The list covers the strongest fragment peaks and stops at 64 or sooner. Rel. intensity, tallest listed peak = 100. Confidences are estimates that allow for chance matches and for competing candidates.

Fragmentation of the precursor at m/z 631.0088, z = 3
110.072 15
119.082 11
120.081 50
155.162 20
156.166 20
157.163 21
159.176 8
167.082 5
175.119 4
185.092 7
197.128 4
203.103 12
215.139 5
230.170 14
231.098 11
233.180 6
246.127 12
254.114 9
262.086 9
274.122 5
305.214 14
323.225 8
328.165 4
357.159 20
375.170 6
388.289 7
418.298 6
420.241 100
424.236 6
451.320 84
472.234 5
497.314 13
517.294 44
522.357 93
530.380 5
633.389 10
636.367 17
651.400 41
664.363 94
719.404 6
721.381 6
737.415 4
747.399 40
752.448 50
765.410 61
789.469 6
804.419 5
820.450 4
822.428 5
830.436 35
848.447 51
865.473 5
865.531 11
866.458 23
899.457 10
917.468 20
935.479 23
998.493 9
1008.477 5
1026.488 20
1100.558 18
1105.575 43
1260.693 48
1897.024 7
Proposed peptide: (+304.21)-DPFTTC(+57.02)LTEAK(+304.21)
ID confidence: confident, 99%
Elemental formula: C71[13C]14H137N15[15N]4O26S | Mass error: -0.4 ppm | Matched intensity: 68% | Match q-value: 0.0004
Peak annotations: 120.081 -> imm F, 185.092 -> internal TT-H2O, 197.128 -> internal LT-H2O, 203.103 -> internal TT, 215.139 -> internal LT, 231.098 -> internal TE, 246.127 -> internal C(+57.02)L-CO, 262.086 -> internal TC(+57.02), 274.122 -> internal C(+57.02)L, 305.214 -> cleaved tag, 357.159 -> internal TC(+57.02)L-H2O, 375.170 -> internal TC(+57.02)L, 420.241 -> b1, 451.320 -> y1, 517.294 -> b2, 522.357 -> y2, 633.389 -> y3-H2O, 636.367 -> a3, 651.400 -> y3, 664.363 -> b3, 737.415 -> a4, 747.399 -> b4-H2O, 752.448 -> y4, 765.410 -> b4, 848.447 -> b5-H2O, 865.531 -> y5, 866.458 -> b5, 998.493 -> a6, 1008.477 -> b6-H2O, 1026.488 -> b6

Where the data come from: In terms of species, the sample is from Python bivittatus. Protease for the digest: trypsin. The experiment used Q Exactive HF-X as its mass spectrometer. Multiply charged fragments may be listed at their singly charged m/z, since the data were charge-deconvoluted.